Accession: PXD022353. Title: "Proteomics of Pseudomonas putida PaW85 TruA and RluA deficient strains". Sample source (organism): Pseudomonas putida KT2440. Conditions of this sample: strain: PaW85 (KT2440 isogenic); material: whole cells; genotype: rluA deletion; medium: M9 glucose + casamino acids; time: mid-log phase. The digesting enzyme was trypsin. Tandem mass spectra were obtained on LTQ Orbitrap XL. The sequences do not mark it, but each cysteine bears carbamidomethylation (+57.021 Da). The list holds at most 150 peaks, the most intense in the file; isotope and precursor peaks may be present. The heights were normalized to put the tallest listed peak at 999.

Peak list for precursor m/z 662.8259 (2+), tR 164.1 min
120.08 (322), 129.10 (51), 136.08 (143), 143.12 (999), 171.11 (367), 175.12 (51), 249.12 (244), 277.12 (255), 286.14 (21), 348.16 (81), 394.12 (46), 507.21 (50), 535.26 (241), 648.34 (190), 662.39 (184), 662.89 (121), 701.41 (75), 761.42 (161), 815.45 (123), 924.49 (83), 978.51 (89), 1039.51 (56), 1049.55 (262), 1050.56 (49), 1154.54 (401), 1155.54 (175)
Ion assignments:
535.26,y4
648.34,y5
761.42,y6
924.49,y7
1039.51,y8
1154.54,y9
171.11,b2
286.14,b3
129.10,y1-H2O
143.12,a2
394.12,internal DDY
507.21,internal DDYL
136.08,imm(Y)
1155.54,y9+i
Plausible peptides:
1) AVDDYLICLDK (99%)
Chemical formula: C58H93N13O20S
Calculated mass: 1323.6381 Da
Mass error: -0.6 ppm
Intensity explained: 62%
Protein: Dihydroorotate dehydrogenase (quinone) (pyrD, Q88L40)
Protein positions: 150-160
Taxon: Pseudomonas putida
Neutral mass: 1323.637 Da
Probably mixed in: FEAYNWQVIR (2+), giving y1 175.12, b2 277.12, b3 348.16, y5 701.41, y6 815.45, y7 978.51, y8 1049.55